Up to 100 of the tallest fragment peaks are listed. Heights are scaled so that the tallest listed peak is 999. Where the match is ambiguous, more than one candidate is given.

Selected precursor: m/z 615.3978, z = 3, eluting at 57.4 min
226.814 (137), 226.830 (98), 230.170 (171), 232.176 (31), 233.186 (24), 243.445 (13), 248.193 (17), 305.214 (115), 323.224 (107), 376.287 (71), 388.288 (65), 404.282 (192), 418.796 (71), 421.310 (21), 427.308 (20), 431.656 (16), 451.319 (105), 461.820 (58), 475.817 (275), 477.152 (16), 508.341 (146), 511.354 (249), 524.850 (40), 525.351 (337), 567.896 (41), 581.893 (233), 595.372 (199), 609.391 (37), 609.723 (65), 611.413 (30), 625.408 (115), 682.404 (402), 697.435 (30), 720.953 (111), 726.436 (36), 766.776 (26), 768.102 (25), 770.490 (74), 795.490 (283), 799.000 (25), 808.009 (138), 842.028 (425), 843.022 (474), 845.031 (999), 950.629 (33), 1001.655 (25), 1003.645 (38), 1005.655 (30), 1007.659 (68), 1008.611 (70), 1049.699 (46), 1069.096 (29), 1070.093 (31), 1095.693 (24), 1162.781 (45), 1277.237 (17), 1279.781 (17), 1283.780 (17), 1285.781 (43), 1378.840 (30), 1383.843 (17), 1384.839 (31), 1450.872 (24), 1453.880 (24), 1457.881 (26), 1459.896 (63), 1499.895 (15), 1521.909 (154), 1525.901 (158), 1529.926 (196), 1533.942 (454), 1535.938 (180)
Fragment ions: {"y_1 +K[TMTpro]": 451.319, "y_2 +G": 508.341, "y_3 +S": 595.372, "y_4 +S": 682.404, "y_5 +L": 795.490, "y_8++ +K[TMTpro]NV": 720.953, "b_1 +[TMTpro]-V": 404.282, "b_2++ +K[TMTpro]": 418.796, "b_3 +N": 950.629, "b_3++": 475.817, "b_4 +V": 1049.699, "b_4++": 525.351, "b_5 +L": 1162.781, "b_5++": 581.893, "b_6++ +S": 625.408, "b_8++ +SG": 697.435, "a_1": 376.287, "prec-H2O+++": 609.391, "prec-NH3+++": 609.723, "tag ion": 305.214}
Plausible peptides:
1) [TMTpro]-VK[TMTpro]NVLSSGK[TMTpro] (high)
Formula: C64[13C]21H149N15[15N]6O22
Monoisotopic mass: 1843.1713 Da
Precursor error: +0.2 ppm
Explained intensity: 36%
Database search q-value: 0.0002
Observed mass: 1843.172 Da

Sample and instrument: The enzyme used for digestion was trypsin. Instrument | Orbitrap Fusion Lumos.